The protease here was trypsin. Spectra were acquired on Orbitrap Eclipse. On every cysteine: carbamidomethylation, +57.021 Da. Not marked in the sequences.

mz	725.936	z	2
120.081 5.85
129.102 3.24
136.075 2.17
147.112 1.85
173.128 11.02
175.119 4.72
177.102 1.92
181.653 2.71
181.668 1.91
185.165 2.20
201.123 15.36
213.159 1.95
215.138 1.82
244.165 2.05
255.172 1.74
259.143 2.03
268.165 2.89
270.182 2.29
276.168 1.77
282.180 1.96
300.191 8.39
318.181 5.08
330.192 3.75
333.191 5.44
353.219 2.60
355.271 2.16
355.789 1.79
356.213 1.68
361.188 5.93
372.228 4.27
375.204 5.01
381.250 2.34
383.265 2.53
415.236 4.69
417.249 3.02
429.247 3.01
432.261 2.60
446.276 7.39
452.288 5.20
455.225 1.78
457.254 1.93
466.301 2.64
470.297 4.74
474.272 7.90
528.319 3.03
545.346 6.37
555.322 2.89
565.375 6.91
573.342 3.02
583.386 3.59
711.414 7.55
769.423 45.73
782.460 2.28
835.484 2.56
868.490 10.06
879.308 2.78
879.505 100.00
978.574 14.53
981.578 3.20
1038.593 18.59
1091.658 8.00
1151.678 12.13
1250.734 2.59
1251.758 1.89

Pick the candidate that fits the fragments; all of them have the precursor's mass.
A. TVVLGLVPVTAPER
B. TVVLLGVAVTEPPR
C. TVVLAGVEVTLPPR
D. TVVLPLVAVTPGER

Option A. Matched b and y ions stand at 11 for A, 9 for B, 6 for C and 7 for D.

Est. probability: 99%
Peak identities:
m/z 769.42: y(7)+
m/z 1038.59: y(10)+
m/z 201.12: b(2)+
m/z 1151.68: y(11)+
m/z 173.13: a(2)+
m/z 868.49: y(8)+
m/z 300.19: b(3)+
m/z 565.38: b(6)-H2O+
m/z 452.29: b(5)-H2O+
m/z 470.30: b(5)+
m/z 175.12: y(1)+
m/z 583.39: b(6)+
m/z 981.58: y(9)+
m/z 1250.73: y(12)+
m/z 383.27: internal VLGL
m/z 270.18: internal VLG
m/z 282.18: b(3)-H2O+
m/z 455.23: y(4)-NH3+
Looks chimeric with: GVGFLVPAPGATPIR, charge 2, m/z 726.42; its peaks: b(4)+ 361.19, b(5)+ 474.27, b(6)+ 573.34, y(7)+ 711.41, y(9)+ 879.51, y(10)+ 978.57, y(11)+ 1091.66